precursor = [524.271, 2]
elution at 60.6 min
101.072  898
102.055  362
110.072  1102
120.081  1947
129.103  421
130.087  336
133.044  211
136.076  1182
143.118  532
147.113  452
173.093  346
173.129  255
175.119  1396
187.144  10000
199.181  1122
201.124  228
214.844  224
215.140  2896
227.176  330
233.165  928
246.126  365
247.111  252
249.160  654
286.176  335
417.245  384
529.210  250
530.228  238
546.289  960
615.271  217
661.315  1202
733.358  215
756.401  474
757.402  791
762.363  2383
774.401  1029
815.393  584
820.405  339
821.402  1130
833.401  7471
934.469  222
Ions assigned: 175.119 (y1), 417.245 (y3), 546.289 (y4), 661.315 (y5), 762.363 (y6), 833.401 (y7), 215.140 (b2), 286.176 (b3), 815.393 (y7-H2O), 187.144 (a2), 173.093 (AT internal), 102.055 (immonium E)
Candidate: TLATDEIER
Conf.: secure, 99%
Next best: nothing close
PTMs: none
Calculated mass: 1046.5244 Da
Share of listed intensity explained: 63%
Bond coverage: 6 of 8
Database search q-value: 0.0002
Observed mass: 1046.527 Da

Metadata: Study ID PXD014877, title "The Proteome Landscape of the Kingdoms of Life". Experimental condition: organism: Gallus gallus; fraction: high-pH fraction 7. The protease used was trypsin. Which instrument and fragmentation? Q Exactive and HCD.